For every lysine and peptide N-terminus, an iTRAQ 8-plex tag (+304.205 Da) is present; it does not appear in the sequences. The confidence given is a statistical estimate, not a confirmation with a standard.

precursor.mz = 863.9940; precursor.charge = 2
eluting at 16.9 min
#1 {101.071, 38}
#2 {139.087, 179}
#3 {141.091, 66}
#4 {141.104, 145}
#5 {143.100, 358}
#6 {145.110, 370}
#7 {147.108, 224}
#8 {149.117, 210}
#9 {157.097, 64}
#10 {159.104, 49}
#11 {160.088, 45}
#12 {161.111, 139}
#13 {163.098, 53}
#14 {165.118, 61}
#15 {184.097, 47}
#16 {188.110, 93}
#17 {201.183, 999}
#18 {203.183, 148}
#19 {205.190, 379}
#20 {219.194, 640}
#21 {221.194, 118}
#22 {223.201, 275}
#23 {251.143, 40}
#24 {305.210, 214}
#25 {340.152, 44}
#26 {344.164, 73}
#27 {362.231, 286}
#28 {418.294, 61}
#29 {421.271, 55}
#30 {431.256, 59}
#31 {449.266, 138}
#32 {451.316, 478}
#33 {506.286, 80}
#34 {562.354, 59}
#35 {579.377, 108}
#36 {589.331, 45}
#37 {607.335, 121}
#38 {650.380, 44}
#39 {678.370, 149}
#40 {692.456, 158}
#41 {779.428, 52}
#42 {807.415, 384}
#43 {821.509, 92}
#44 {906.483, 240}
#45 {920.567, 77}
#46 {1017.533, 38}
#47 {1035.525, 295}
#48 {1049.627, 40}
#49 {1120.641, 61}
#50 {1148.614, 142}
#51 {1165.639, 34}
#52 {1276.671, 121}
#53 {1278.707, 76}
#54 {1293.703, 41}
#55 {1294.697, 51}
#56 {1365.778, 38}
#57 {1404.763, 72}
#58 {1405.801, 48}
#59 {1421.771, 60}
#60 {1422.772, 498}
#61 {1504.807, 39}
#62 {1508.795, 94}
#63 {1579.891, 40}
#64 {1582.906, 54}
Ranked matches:
1) GSGTAEVELQK, 0.99
Molecular formula: C60[13C]14H127N19[15N]2O25
Monoisotopic mass: 1725.9722 Da
Precursor error: +0.7 ppm
Share of listed intensity explained: 38%
Backbone bonds with an ion: 10 of 10
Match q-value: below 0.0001
Observed mass: 1725.973 Da
Order not fixed by the main ion series: none
Fragment ions:
y1: 451.316
y2: 579.377
y3: 692.456
y4: 821.509
y5: 920.567
y6: 1049.627
y7: 1120.641
y9: 1278.707
y10: 1365.778
b1: 362.231
b2: 449.266
b3: 506.286
b4: 607.335
b5: 678.370
b6: 807.415
b7: 906.483
b8: 1035.525
b9: 1148.614
b10: 1276.671
y2-NH3: 562.354
b2-H2O: 431.256
b4-H2O: 589.331
b8-H2O: 1017.533
a2: 421.271
a5: 650.380
Q immonium: 101.071
intact tag: 305.210

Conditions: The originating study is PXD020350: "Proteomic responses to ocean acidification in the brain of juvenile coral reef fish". Organism of origin: Acanthochromis polyacanthus. Recorded for this sample: material: whole brain; time: juvenile, 5 weeks old; extract: protein, tryptic peptides, SCX fractionated; mixed channels: control and elevated CO2 (short-term, long-term, inter-generational) for sensitive and tolerant parental phenotypes. The proteins were cleaved with trypsin. The peptides were measured on Q Exactive HF.